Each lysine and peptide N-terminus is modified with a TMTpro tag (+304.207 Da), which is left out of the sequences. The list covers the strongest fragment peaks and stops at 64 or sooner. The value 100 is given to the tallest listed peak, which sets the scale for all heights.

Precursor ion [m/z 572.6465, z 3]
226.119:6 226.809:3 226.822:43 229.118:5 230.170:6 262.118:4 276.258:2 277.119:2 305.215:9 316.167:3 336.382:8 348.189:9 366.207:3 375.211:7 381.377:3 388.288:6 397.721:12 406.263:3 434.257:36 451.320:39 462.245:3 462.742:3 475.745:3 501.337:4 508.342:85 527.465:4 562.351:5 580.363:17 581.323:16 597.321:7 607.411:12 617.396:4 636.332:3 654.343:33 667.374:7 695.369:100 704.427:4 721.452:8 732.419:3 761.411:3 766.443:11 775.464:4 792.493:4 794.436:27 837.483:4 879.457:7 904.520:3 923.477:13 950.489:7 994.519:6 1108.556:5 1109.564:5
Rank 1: EYGPQAWEK (0.99)
Calculated mass: 1714.9176 Da | Bonds covered: 7 of 8 | From protein: Phosphoglycerate mutase (Bd1653, Q6MMH7) | Taxon: Bdellovibrio bacteriovorus | Measured neutral mass: 1714.918 Da | Order not shown by the fragments: P4-Q5
Assigned peaks: tag ion 305.215, y3-NH3^2+ 375.211, a1 406.263, b1 434.257, y1 451.320, y2-H2O 562.351, y2 580.363, b2 597.321, b3-H2O 636.332, b3 654.343, y3 766.443, y4 837.483, b5 879.457, b6 950.489

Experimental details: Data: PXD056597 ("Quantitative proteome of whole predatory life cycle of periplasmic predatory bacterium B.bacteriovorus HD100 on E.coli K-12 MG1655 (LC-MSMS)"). Origin (species): Bdellovibrio bacteriovorus HD100. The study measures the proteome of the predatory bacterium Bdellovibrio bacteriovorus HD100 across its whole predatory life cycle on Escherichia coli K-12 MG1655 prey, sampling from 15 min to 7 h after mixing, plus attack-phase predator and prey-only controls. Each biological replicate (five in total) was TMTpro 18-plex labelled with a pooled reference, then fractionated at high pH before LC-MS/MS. Sample details: strain: HD100 and K-12 MG1655; material: cell pellet; genotype: wild type; medium: Ca/HEPES buffer. The digesting enzyme was trypsin. Spectra from Orbitrap Fusion Lumos.